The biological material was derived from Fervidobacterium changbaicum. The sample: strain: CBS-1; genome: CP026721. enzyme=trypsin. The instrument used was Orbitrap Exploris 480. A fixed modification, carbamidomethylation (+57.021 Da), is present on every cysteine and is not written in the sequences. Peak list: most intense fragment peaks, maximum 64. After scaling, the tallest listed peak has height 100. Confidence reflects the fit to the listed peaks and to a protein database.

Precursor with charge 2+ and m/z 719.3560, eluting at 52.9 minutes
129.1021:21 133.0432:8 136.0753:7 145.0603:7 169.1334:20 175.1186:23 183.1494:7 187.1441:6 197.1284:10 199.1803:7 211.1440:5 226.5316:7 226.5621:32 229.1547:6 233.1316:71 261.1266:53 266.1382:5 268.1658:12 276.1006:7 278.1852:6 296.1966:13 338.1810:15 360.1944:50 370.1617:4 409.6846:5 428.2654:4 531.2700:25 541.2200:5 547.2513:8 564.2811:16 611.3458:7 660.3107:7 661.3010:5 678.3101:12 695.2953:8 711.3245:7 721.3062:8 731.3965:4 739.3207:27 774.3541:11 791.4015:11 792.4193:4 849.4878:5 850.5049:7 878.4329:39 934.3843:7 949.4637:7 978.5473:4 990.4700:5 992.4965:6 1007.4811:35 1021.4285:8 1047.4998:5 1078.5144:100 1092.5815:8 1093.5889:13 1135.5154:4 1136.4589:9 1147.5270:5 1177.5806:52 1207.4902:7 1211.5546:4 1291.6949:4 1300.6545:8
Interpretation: M[+15.9949]LVAESINPEYR
Est. probability: 99%
Modified residues: oxidation on M1 | Elemental formula: C62H100N16O21S | Theoretical neutral mass: 1436.6970 Da | Mass error: +0.3 ppm | Intensity explained: 56% | Cleavages seen: 8 of 11 | Precursor neutral mass: 1436.697 Da
Annotated peaks:
1078.51 → y9+
233.13 → a2+
261.13 → b2+
1177.58 → y10+
360.19 → b3+
878.43 → y7+
1007.48 → y8+
175.12 → y1+
564.28 → y4+
338.18 → y2+
296.20 → b3-CH4SO+
791.40 → y6+
197.13 → b2-CH4SO+
547.25 → y4-NH3+
660.31 → y5-H2O+
136.08 → imm Y